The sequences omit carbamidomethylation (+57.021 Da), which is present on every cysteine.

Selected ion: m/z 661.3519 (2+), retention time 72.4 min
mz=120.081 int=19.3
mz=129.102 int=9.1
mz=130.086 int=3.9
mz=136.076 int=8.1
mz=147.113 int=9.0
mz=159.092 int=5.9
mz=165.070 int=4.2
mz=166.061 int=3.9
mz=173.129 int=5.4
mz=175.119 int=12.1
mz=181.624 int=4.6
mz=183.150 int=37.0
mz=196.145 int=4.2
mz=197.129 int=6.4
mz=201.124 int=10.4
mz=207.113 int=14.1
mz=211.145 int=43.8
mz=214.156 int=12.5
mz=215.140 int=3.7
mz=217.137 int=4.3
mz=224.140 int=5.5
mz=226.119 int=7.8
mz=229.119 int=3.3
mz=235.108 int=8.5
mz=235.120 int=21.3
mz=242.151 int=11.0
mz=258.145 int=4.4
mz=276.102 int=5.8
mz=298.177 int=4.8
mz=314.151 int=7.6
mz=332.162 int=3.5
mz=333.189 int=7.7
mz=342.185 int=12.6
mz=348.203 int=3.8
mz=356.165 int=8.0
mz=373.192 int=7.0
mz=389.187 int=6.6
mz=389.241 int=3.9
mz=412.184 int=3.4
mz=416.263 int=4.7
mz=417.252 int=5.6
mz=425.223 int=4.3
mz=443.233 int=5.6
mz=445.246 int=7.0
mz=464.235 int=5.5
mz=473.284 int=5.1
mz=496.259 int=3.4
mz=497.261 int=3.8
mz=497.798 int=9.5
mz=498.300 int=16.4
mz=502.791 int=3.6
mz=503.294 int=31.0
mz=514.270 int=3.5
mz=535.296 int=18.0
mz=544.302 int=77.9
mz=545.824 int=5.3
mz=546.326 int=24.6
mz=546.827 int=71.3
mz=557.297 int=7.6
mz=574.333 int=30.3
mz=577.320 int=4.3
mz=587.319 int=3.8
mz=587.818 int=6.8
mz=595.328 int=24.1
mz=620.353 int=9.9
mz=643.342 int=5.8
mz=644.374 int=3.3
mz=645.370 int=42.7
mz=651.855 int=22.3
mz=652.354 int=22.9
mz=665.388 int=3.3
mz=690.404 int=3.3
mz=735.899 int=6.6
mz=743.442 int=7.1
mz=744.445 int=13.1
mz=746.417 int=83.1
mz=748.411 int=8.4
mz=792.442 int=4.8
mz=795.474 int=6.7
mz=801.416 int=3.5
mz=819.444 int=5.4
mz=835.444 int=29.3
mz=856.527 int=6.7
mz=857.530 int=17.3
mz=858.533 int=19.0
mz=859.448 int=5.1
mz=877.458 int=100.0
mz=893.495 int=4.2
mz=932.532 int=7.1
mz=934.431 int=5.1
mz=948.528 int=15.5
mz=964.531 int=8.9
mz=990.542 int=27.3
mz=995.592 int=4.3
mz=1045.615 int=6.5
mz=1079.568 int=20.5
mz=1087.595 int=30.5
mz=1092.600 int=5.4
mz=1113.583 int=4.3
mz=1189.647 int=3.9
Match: FSPLMTAAGLGTR
Est. probability: 99%
Molecular formula: C58H96N16O17S; Calculated monoisotopic mass: 1320.6860 Da; Intensity explained: 50%; Cleavages seen: 10 of 12; Order taken from the database: G9-L10, G11-T12
Fragment assignments:
| m/z | ion |
|---|---|
| 175.119 | y1 |
| 333.189 | y3 |
| 503.294 | y5 |
| 574.333 | y6 |
| 645.370 | y7 |
| 746.417 | y8 |
| 877.458 | y9 |
| 990.542 | y10 |
| 1087.595 | y11 |
| 544.302 | y11^2 |
| 587.818 | y12^2 |
| 235.108 | b2 |
| 332.162 | b3 |
| 445.246 | b4 |
| 859.448 | y9-H2O |
| 535.296 | y11-H2O^2 |
| 314.151 | b3-H2O |
| 207.113 | a2 |
| 417.252 | a4 |
| 183.150 | int PL-CO |
| 211.145 | int PL |
| 242.151 | int AGL |
| 298.177 | int SPL |
| 342.185 | int PLM |
| 443.233 | int PLMT |
| 514.270 | int PLMTA |
| 120.081 | imm. F |
Likely also present: LDPHLVLDQLR (2+, m/z 659.88): b2 229.119, y3 416.263, y5 644.374, y6 743.442, y7 856.527

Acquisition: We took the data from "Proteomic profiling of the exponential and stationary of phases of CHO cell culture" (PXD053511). The sample material stems from Cricetulus griseus. A non-antibody-producing CHO-K1GS cell line was grown in shake flasks to compare the proteome of exponential and stationary growth phases. Cells were harvested at 96 h (exponential, n = 4 flasks) and at 168 h (stationary, n = 4 flasks) after seeding. The sample: strain: CHO-K1GS (non-antibody producing); material: cell pellet; medium: CD FortiCHO with 4 mM L-glutamine; treatment: cycloheximide before harvest; dose: 100 µg/ml for 5 min; time: 96 h (exponential phase). Enzyme used for proteolysis: trypsin. Spectra were acquired by HCD fragmentation; the instrument was Orbitrap Eclipse.